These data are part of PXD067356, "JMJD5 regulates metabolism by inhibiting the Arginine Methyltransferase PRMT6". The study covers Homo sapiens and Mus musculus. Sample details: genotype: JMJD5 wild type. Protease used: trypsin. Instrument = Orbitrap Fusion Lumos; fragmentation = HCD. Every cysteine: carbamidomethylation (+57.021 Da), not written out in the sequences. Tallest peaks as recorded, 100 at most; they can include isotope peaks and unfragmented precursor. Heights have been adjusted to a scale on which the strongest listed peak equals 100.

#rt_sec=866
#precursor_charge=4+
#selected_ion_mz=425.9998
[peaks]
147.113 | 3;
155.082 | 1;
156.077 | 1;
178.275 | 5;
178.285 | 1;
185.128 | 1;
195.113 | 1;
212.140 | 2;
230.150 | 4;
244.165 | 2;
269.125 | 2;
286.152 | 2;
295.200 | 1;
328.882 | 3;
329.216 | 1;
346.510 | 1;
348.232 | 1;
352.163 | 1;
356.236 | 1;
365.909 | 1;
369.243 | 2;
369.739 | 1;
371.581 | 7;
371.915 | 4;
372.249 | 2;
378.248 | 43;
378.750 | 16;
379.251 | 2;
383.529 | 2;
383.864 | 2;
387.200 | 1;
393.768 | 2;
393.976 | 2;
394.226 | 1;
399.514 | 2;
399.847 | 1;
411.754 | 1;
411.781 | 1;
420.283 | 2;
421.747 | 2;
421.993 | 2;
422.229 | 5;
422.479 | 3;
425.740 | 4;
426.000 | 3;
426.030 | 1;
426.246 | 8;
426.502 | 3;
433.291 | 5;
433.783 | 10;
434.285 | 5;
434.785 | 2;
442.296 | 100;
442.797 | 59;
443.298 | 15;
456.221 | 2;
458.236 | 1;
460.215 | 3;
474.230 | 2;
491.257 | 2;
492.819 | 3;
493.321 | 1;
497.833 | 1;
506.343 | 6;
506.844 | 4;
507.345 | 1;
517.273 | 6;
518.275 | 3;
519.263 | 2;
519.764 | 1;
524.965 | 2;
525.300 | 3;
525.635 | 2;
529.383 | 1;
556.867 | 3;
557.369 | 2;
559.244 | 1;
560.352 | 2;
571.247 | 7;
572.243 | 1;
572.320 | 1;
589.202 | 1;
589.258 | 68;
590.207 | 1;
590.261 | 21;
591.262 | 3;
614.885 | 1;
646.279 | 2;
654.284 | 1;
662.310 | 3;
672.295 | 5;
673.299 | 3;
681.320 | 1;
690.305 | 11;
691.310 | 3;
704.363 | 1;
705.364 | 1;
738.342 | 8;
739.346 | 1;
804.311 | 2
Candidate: ERTSDTKPTRIIRK
Conf.: 99%
Other possibilities: nothing close
PTMs: none
Chemical formula: C71H129N25O23
Calculated mass: 1699.9693 Da
Share of listed intensity explained: 68%
Bonds covered: 9 of 13
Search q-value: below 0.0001
Protein: THO complex subunit 1 (THOC1, Q96FV9)
Position in protein: 402-415
Precursor neutral mass: 1699.970 Da
Order not fixed by the main ion series: E1-R2, T9-R10, I11-R13
Explained peaks: 147.11 (y1), 529.38 (y4), 393.77 (y6²⁺), 442.30 (y7²⁺), 295.20 (y7³⁺), 506.34 (y8²⁺), 556.87 (y9²⁺), 371.58 (y9³⁺), 286.15 (b2), 387.20 (b3), 474.23 (b4), 589.26 (b5), 690.31 (b6), 458.24 (b8²⁺), 433.29 (y7-H2O²⁺), 433.78 (y7-NH3²⁺), 497.83 (y8-NH3²⁺), 269.13 (b2-NH3), 456.22 (b4-H2O), 571.25 (b5-H2O), 672.30 (b6-H2O), 662.31 (a6), 421.75 (parent-NH3⁴⁺), 426.00 (parent⁴⁺), 212.14 (internal-TK-H2O), 230.15 (internal-TK), 460.22 (internal-RTSD), 371.92 (y9³⁺ isotope), 372.25 (y9³⁺ 2nd isotope), 434.29 (y7-NH3²⁺ isotope), 434.79 (y7-NH3²⁺ 2nd isotope), 442.80 (y7²⁺ isotope), 443.30 (y7²⁺ 2nd isotope), 506.84 (y8²⁺ isotope), 507.35 (y8²⁺ 2nd isotope), 557.37 (y9²⁺ isotope), 590.26 (b5 isotope), 591.26 (b5 2nd isotope), 673.30 (b6-H2O isotope), 691.31 (b6 isotope)